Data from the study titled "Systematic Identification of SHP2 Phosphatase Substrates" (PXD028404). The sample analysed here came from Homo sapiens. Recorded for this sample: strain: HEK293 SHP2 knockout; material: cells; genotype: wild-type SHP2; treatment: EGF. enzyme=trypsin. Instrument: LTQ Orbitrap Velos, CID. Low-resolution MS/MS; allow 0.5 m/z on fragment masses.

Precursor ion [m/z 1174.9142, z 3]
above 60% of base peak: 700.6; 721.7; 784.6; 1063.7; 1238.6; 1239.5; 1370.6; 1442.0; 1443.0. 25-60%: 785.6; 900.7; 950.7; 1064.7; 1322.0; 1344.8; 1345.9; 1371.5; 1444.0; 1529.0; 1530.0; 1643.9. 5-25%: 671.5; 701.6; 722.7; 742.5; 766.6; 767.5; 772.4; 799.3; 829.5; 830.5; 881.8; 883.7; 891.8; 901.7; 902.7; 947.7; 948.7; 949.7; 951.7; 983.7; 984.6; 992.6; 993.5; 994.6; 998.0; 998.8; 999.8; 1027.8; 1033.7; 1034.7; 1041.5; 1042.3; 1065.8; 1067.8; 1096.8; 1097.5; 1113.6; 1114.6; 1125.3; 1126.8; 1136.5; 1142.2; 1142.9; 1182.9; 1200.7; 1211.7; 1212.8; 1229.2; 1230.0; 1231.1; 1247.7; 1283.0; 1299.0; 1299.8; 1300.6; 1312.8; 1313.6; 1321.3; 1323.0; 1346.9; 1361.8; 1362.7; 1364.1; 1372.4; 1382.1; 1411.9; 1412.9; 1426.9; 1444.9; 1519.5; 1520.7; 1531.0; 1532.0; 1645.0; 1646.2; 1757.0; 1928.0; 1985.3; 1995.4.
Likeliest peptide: GEVAEGKLPS(ph)PPGPQELLDSPPALYAEPLDSLR
Match probability: 0.85
Lower-ranked matches: GEVAEGKLPSPPGPQELLDS(ph)PPALYAEPLDSLR (confidence 0.15)
The site of the modification is ambiguous.
Modifications: phosphorylation on S10
Molecular formula: C154H245N38O54P
Monoisotopic mass: 3521.7331 Da
Precursor error: -3.5 ppm
Taxon: Homo sapiens
Precursor neutral mass: 3521.721 Da
Stretches of unproven order: G1-E5, G6-K7, P11-L17, A23-L24, P28-R33
Peaks accounted for (first sequence): 671.5 b(7); 700.6 y(6); 701.6 y(6) iso1; 721.7 y(13)++; 766.6 b(8)-H2O; 784.6 b(8); 785.6 b(8) iso1; 829.5 y(7); 830.5 y(7) iso1; 891.8 b(18)-H3PO4++; 900.7 y(8); 901.7 y(8) iso1; 950.7 b(10)-H3PO4; 951.7 b(10)-H3PO4 iso1; 992.6 b(20)-H3PO4++; 998.0 b(19)++; 1041.5 b(21)-H3PO4++ or b(20)++; 1063.7 y(9); 1064.7 y(9) iso1; 1125.3 b(23)-H3PO4++; 1238.6 y(23)++; 1247.7 y(11); 1321.3 y(25)-H3PO4++; 1322.0 y(24)++; 1344.8 y(12); 1345.9 y(12) iso1; 1370.6 y(25)++; 1411.9 b(28)-H3PO4++; 1426.9 b(15)-H3PO4 or y(26)++; 1442.0 y(13); 1443.0 y(13) iso1; 1519.5 y(28)++; 1529.0 y(14); 1530.0 y(14) iso1; 1643.9 y(15); 1645.0 y(15) iso1; 1757.0 y(16)